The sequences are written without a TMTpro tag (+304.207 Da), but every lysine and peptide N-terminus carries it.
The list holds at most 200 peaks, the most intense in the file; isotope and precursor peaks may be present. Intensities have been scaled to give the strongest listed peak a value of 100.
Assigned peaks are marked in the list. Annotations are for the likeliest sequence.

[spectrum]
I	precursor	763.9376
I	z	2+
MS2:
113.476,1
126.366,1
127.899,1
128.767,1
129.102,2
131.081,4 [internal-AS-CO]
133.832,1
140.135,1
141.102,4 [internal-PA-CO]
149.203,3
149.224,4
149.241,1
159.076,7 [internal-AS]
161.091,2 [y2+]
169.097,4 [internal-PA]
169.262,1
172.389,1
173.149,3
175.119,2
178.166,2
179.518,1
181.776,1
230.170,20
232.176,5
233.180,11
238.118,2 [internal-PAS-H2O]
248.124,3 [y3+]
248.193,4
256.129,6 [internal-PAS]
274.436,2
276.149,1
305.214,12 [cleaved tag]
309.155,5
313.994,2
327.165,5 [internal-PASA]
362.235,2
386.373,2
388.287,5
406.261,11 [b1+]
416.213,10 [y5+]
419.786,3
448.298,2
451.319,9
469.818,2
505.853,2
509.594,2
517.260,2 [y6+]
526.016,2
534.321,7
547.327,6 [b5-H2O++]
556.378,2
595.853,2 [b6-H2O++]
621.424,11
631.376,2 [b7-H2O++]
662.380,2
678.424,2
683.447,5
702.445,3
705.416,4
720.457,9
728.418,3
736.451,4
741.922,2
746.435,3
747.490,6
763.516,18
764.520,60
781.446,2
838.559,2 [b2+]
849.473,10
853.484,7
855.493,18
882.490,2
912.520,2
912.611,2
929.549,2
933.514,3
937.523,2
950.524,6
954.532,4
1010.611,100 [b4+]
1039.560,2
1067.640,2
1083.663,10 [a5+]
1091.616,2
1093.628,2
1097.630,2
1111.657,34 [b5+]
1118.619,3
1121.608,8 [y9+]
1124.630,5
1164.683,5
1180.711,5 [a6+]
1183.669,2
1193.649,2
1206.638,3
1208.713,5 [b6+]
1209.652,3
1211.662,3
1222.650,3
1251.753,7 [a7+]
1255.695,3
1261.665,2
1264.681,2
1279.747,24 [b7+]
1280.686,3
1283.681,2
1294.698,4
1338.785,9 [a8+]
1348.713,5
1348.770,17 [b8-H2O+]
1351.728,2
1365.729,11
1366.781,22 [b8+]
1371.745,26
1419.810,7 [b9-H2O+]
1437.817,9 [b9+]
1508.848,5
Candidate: TKGDTPASAA
How sure: confident
PTMs: only the fixed ones; Chemical formula: C53[13C]14H113N13[15N]4O22; Calculated mass: 1525.8597 Da; Precursor error: +0.6 ppm; Intensity explained: 45%; Bonds covered: 8 of 9; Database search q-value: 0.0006; From protein: MICOS complex subunit Mic60 (Immt, Q8CAQ8); Species: Mus musculus; Cleavage: one end was not made by the enzyme; Stretches of unproven order: G3-D4

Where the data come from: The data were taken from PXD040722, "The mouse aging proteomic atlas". Sample origin: Mus musculus. Conditions of this sample: strain: C57BL/6J; genotype: wild type; mixed in run: ages 6, 15, 24 and 30 months. Proteins were proteolysed with trypsin. The spectra were recorded on Orbitrap Fusion Lumos.